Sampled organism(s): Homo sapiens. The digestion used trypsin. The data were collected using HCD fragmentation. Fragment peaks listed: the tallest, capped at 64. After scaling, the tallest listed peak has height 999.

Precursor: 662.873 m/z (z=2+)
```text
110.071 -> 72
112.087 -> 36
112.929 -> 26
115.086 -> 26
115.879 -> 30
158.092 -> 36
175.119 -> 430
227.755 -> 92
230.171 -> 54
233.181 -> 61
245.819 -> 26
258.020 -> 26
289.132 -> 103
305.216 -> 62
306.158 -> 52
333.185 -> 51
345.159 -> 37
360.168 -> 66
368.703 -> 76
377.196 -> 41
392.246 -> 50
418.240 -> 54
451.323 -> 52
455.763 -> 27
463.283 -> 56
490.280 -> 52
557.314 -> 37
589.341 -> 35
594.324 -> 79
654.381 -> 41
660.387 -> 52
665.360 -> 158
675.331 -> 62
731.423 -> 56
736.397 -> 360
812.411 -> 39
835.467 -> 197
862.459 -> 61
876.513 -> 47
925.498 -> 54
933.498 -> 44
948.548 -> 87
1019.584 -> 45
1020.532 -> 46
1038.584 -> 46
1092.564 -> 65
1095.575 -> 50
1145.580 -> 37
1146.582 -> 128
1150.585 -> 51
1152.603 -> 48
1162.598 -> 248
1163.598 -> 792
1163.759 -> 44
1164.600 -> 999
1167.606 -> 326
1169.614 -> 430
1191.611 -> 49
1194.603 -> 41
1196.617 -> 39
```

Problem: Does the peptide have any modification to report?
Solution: Yes. Present: a TMTpro tag on the N-terminus.

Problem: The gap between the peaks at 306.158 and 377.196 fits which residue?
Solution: The gap comes to 71.038. The residue that fits is alanine (A), residue mass 71.037.

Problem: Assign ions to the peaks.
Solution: {"112.087": "imm(R-NH3)", "158.092": "y1-NH3", "175.119": "y1", "289.132": "y2-NH3", "305.216": "tag ion", "306.158": "y2", "345.159": "internal-AMAA", "360.168": "y3-NH3", "377.196": "y3", "392.246": "b1", "463.283": "b2", "490.280": "y4", "594.324": "b3", "660.387": "y6", "665.360": "b4", "731.423": "y7", "736.397": "b5", "835.467": "b6", "862.459": "y8", "933.498": "y9", "948.548": "b7", "1019.584": "b8"}

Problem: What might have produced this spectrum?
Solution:
1) [TMTpro]-SAMAAVLAMR (0.99)

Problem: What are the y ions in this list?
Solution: y1, y2, y3, y4, y6, y7, y8 and y9.

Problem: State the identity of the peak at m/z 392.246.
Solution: The ion b1 gives the peak at m/z 392.246; it corresponds to the first residue (S), charge 1+.

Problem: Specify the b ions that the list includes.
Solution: b1, b2, b3, b4, b5, b6, b7 and b8.